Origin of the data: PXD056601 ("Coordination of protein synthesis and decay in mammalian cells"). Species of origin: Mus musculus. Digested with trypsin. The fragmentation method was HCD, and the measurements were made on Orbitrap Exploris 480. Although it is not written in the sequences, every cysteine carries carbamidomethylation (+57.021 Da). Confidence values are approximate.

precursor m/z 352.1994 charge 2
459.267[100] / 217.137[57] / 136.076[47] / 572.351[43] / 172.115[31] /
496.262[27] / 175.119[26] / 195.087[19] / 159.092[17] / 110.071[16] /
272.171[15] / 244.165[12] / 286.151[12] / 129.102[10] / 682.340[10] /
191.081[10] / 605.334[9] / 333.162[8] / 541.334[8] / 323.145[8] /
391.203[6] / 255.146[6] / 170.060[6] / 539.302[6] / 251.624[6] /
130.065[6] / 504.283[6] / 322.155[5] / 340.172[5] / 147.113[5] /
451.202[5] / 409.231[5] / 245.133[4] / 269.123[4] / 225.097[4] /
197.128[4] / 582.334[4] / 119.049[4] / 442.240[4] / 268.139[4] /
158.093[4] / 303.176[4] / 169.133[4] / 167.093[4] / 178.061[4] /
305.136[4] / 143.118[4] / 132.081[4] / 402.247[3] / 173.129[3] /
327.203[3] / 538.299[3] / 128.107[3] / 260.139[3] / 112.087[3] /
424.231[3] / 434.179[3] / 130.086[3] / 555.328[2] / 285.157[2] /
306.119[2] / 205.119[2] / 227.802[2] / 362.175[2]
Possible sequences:
1) MLVGGAR | likely
Neutral mass: 702.384 Da
Peak annotations: y1 175.12, y3 303.18, y5 459.27, y6 572.35, b2 245.13, y1-NH3 158.09, y3-NH3 286.15, y5-NH3 442.24, y6-NH3 555.33, a2 217.14, int VGGA 285.16, int LVGG 327.20, immonium R-NH3 112.09